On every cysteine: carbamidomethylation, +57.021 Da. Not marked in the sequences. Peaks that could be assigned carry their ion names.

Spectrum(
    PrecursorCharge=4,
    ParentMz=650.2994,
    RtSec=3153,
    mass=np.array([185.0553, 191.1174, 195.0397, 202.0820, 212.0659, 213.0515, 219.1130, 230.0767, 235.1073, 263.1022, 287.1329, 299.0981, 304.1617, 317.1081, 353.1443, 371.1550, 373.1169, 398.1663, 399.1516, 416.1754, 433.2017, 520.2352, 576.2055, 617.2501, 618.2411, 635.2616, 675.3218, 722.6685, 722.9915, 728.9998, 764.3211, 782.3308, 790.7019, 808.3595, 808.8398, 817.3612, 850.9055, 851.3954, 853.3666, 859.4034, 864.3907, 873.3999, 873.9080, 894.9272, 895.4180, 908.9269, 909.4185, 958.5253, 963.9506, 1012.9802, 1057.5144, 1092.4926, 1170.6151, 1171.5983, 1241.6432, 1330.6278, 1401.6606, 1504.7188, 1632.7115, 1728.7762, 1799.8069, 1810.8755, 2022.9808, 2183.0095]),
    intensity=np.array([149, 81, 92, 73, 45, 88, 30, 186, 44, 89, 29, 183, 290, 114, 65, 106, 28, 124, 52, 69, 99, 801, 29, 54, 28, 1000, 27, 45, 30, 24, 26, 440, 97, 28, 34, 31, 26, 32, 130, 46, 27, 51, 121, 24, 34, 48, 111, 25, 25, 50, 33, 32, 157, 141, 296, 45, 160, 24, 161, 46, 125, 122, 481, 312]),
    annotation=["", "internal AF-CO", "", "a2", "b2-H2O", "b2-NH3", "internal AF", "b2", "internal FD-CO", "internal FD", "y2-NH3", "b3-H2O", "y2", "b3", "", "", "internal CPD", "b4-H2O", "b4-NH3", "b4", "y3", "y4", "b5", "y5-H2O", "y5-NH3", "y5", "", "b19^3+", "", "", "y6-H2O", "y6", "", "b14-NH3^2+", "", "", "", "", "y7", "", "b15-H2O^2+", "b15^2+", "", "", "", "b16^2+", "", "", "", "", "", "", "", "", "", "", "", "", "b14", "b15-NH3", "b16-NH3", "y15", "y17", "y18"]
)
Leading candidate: DNSVCPDKCFRPVGLAFDSEER
P(correct): 99%
Could also be: nothing close
Mods: only the fixed ones
Formula: C109H168N32O38S2
Calculated mass: 2597.1639 Da
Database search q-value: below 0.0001
Source protein: Pyrroloquinoline quinone-dependent pyranose dehydrogenase beta-propeller domain-containing protein (SMACR_09305, A0A8S8ZWW0)
Position in protein: 399-420
Precursor neutral mass: 2597.168 Da

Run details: Sample source (organism): Sordaria macrospora. Recorded for this sample: strain: R19027 (wild type); genotype: wild type; genome: PRJNA391581; material: mycelium; time: 7 days; medium: BMM liquid medium; method: trypsin digestion, pH 8. Proteins were digested with trypsin.